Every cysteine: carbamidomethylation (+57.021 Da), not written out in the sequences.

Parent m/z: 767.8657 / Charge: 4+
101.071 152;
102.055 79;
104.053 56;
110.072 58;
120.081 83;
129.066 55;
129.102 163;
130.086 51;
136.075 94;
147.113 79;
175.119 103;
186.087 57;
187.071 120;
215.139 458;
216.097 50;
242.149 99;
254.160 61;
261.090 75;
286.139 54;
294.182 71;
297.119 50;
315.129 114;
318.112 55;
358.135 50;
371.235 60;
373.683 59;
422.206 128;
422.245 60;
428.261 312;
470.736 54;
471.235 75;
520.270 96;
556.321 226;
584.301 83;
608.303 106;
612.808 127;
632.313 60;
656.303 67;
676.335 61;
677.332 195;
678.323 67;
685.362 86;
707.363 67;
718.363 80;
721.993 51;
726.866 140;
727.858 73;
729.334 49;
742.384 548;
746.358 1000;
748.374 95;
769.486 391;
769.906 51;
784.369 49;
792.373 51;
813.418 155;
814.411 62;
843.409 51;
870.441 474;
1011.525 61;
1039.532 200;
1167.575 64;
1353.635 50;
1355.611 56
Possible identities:
1. RPQYSNPPVQGEVMEGADNQGAGEQGRPV via the M+1 peak (prob. 0.90)
Theoretical neutral mass: 3066.4214 Da
Backbone bonds with an ion: 20 of 28
Taxon: Homo sapiens
Precursor neutral mass: 3067.434 Da (M+1 peak)
Order taken from the database: R1-P2, Q3-S5, G16-Q20, P28-V29
Peak annotations: 101.071 -> imm(Q), 102.055 -> imm(E), 104.053 -> imm(M), 129.066 -> internal-GA, 136.075 -> imm(Y), 186.087 -> internal-QG, 187.071 -> internal-GE, 215.139 -> y2, 254.160 -> b2, 261.090 -> internal-ME, 286.139 -> internal-GEV, 294.182 -> internal-PPV, 297.119 -> internal-QGE-H2O, 315.129 -> internal-QGE, 318.112 -> internal-MEG, 358.135 -> internal-DNQ, 371.235 -> y3, 373.683 -> b6++, 422.206 -> b7++, 428.261 -> y4, 470.736 -> b8++, 471.235 -> b8++ isotope, 520.270 -> b9++, 556.321 -> y5, 584.301 -> b10++, 608.303 -> internal-PPVQGE, 612.808 -> b11++, 632.313 -> b5, 677.332 -> b12++, 678.323 -> y14++, 685.362 -> y6, 718.363 -> b13-NH3++, 726.866 -> b13++, 729.334 -> b6-NH3, 742.384 -> y7, 746.358 -> b6, 792.373 -> b14++, 813.418 -> y8, 843.409 -> b7, 870.441 -> y9, 1039.532 -> b9, 1167.575 -> b10, 1353.635 -> b12, 1355.611 -> y14

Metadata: The sample derives from Homo sapiens. Sample conditions: strain: primary erythroid progenitor (CFU-E) cells; material: whole cell lysate; clinical group: healthy donor; treatment: unstimulated, growth factor deprived; method: label-free LC-MS/MS, Q Exactive. MS/MS fragmentation: HCD.